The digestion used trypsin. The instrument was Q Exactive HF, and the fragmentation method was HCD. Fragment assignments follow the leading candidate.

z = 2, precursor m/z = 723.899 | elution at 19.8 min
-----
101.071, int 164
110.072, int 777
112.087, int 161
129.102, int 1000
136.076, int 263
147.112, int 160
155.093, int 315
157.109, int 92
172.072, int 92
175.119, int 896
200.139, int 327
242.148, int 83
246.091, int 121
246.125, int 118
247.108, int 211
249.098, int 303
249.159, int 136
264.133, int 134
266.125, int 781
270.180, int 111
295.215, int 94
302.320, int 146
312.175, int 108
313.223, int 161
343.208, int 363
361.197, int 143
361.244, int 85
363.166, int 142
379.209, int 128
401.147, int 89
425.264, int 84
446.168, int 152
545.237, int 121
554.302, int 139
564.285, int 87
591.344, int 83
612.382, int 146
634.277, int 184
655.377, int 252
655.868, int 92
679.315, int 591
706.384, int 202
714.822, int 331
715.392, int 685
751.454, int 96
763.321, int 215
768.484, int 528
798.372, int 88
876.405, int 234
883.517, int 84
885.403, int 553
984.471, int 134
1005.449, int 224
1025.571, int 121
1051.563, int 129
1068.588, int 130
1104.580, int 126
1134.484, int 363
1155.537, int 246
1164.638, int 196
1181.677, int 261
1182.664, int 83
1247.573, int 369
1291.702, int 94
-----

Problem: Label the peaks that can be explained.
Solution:
101.071 → Q immonium
110.072 → H immonium
112.087 → R-17 immonium
157.109 → y(1)-18
175.119 → y(1)
242.148 → int QL
249.098 → b(2)-17
266.125 → b(2)
270.180 → int IVG
343.208 → y(3)
361.197 → b(3)-18
379.209 → b(3)
564.285 → b(5)
591.344 → y(11)(2+)
655.377 → y(12)(2+)
679.315 → b(6)
715.392 → parent-17(2+)
751.454 → y(7)-17
768.484 → y(7)
883.517 → y(8)
1051.563 → y(10)-17
1068.588 → y(10)
1164.638 → y(11)-17
1181.677 → y(11)

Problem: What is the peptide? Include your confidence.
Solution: HQLNADIVGRPAR
Posterior probability: 0.99

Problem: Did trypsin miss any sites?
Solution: Missed cleavages: none.

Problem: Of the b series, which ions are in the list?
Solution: b2, b3, b5 and b6.

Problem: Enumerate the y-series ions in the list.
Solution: y1, y3, y7, y8, y10, y11 and y12.